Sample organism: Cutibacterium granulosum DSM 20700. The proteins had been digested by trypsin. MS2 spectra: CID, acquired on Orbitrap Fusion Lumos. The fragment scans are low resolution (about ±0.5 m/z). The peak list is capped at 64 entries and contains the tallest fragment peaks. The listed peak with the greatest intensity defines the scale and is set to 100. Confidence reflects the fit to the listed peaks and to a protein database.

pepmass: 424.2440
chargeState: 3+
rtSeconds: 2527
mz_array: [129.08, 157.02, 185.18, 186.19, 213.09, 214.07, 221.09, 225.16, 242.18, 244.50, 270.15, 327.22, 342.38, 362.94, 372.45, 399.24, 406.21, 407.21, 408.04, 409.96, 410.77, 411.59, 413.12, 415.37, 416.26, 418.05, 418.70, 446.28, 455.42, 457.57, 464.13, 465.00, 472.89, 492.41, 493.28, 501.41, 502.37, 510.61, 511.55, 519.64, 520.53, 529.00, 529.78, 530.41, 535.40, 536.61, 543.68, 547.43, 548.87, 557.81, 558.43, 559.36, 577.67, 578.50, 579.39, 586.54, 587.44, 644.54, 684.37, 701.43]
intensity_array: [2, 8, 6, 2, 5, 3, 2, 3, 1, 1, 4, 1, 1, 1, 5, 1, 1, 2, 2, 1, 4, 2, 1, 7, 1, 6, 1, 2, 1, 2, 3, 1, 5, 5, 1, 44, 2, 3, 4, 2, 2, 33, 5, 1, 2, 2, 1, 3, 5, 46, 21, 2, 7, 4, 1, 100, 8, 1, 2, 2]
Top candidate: VGIGFLHTGIEK, probability 99%
Chemical formula: C59H95N15O16
Precursor mass error: +1.6 ppm
Intensity explained: 53%
Backbone bonds with an ion: 5 of 11
Protein match: NADH-quinone oxidoreductase subunit D (nuoD, U1FBF2)
Location: 63-74
Precursor neutral mass: 1269.710 Da
Peak assignments:
- y5, 547.43
- y8^2+, 472.89
- y9^2+, 501.41
- y10^2+, 557.81
- y11^2+, 586.54
- b2, 157.02
- b3, 270.15